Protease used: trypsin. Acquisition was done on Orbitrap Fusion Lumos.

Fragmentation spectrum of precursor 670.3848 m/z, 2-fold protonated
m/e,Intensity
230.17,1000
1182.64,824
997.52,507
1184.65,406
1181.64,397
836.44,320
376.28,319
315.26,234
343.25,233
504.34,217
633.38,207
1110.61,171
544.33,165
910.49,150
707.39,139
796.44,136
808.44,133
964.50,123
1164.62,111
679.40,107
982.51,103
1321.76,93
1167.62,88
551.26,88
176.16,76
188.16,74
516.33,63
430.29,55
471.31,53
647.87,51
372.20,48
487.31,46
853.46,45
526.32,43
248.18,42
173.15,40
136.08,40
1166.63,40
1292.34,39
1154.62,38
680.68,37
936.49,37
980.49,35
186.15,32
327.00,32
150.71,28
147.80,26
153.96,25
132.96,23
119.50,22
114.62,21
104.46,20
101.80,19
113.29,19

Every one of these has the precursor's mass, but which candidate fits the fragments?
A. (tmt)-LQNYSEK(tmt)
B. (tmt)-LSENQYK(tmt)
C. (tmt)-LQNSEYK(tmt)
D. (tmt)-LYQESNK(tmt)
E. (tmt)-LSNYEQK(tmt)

Answer: E
The matched b and y ions number 5 for A, 6 for B, 5 for C, 4 for D and 12 for E.

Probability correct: 0.99
Marked peaks:
| m/z | ion |
|---|---|
| 136.08 | imm(Y) |
| 230.17 | whole tag |
| 315.26 | a1 |
| 343.25 | b1 |
| 376.28 | y1 |
| 430.29 | b2 |
| 487.31 | y2-NH3 |
| 504.34 | y2 |
| 516.33 | a3 |
| 526.32 | b3-H2O |
| 544.33 | b3 |
| 633.38 | y3 |
| 679.40 | a4 |
| 707.39 | b4 |
| 796.44 | y4 |
| 808.44 | a5 |
| 836.44 | b5 |
| 910.49 | y5 |
| 936.49 | a6 |
| 964.50 | b6 |
| 980.49 | y6-NH3 |
| 997.52 | y6 |